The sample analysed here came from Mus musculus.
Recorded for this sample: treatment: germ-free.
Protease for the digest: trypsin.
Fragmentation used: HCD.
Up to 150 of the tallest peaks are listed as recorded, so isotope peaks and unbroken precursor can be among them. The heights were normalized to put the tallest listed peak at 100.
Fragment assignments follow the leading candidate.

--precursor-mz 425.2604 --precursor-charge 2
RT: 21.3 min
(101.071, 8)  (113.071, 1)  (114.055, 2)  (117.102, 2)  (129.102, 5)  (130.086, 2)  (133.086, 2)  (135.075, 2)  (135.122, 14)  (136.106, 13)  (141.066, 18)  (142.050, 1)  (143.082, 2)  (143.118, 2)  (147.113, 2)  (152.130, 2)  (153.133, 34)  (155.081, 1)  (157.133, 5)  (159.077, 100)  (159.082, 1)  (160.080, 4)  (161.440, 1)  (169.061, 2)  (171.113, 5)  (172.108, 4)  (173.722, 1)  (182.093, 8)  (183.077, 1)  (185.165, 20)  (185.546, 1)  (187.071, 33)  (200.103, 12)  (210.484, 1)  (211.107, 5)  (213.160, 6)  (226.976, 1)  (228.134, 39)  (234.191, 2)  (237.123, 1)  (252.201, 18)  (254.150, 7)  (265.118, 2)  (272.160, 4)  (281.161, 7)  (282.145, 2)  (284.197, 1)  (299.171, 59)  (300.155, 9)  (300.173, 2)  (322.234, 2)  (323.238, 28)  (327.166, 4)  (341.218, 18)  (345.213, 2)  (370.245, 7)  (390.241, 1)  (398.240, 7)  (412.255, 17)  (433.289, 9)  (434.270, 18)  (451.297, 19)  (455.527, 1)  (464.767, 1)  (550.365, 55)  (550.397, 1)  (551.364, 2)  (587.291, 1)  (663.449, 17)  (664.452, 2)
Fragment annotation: 153.133 = y1 +K[Label:13C(6)], 252.201 = y2 +V, 323.238 = y3 +A, 451.297 = y4 +Q, 550.365 = y5 +V, 663.449 = y6 +I, 187.071 = b2 +DA, 300.155 = b3 +I, 135.122 = y1-H2O, 136.106 = y1-NH3, 234.191 = y2-H2O, 433.289 = y4-H2O, 434.270 = y4-NH3, 169.061 = b2-H2O, 282.145 = b3-H2O, 159.077 = a2, 272.160 = a3, 143.118 = internal AV-CO, 171.113 = internal AV, 172.108 = internal QA-CO, 185.165 = internal IV-CO, 200.103 = internal QA, 213.160 = internal IV, 228.134 = internal VQ, 284.197 = internal AIV, 299.171 = internal VQA, 341.218 = internal IVQ, 398.240 = internal VQAV, 412.255 = internal AIVQ, 101.071 = Q immonium, 160.080 = a2 iso1, 300.173 = internal VQA iso1, 551.364 = y5 iso1, 664.452 = y6 iso1
Best match: DAIVQAVK[Label:13C(6)] [very high, 99%]
Modifications: a heavy SILAC label on K8
Chemical formula: C31[13C]6H66N10O12
Theoretical neutral mass: 848.5063 Da
Protein match: Transketolase (Tkt, P40142)
Protein's organism: Mus musculus
Order taken from the database: D1-A2